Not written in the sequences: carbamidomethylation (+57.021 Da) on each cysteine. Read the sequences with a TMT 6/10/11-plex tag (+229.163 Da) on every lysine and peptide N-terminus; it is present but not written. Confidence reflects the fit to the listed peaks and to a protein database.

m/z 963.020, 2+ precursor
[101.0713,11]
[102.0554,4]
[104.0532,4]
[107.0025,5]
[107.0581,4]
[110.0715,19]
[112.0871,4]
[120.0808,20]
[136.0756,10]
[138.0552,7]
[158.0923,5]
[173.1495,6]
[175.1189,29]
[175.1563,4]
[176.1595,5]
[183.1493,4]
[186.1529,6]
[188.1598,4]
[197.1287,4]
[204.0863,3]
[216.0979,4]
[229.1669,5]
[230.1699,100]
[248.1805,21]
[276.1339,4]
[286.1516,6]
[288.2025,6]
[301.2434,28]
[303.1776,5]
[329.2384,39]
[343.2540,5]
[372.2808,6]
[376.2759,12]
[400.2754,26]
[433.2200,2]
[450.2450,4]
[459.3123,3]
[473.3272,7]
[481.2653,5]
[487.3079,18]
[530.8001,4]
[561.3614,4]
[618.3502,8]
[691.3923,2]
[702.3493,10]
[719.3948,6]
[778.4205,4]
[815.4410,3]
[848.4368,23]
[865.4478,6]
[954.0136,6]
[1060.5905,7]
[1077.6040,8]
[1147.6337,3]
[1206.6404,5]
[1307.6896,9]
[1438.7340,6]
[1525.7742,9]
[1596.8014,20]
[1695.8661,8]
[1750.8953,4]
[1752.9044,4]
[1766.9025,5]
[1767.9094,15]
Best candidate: VASMTEIVSSQLFQR
P(correct): 0.99
Other contenders: nothing close
PTMs: only the fixed ones; Elemental formula: C81[13C]4H142N21[15N]O26S; Explained intensity: 68%; Backbone bonds with an ion: 12 of 14; From protein: Dedicator of cytokinesis 2 (DOCK2, A0A669DWQ3); Position in protein: 803-817; Neutral mass: 1924.025 Da; Order not shown by the fragments: I7-V8, Q11-L12
Matched peaks:
* 101.0713 = immonium Q
* 102.0554 = immonium E
* 104.0532 = immonium M
* 112.0871 = immonium R-NH3
* 120.0808 = immonium F
* 158.0923 = y1-NH3
* 175.1189 = y1
* 216.0979 = internal SQ
* 230.1699 = cleaved tag
* 276.1339 = internal FQ
* 286.1516 = y2-NH3
* 301.2434 = a1
* 303.1776 = y2
* 329.2384 = b1
* 372.2808 = a2
* 400.2754 = b2
* 433.2200 = y3-NH3
* 450.2450 = y3
* 459.3123 = a3
* 487.3079 = b3
* 618.3502 = b4
* 691.3923 = y5
* 719.3948 = b5
* 778.4205 = y6
* 848.4368 = b6
* 865.4478 = y7
* 954.0136 = parent-H2O 2+
* 1060.5905 = b8
* 1077.6040 = y9
* 1206.6404 = y10
* 1307.6896 = y11
* 1438.7340 = y12
* 1525.7742 = y13
* 1596.8014 = y14

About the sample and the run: Species sampled: Oreochromis niloticus niloticus. Sample details: fraction: 10. Enzyme: trypsin. Precursors were fragmented using HCD; instrument: Q Exactive.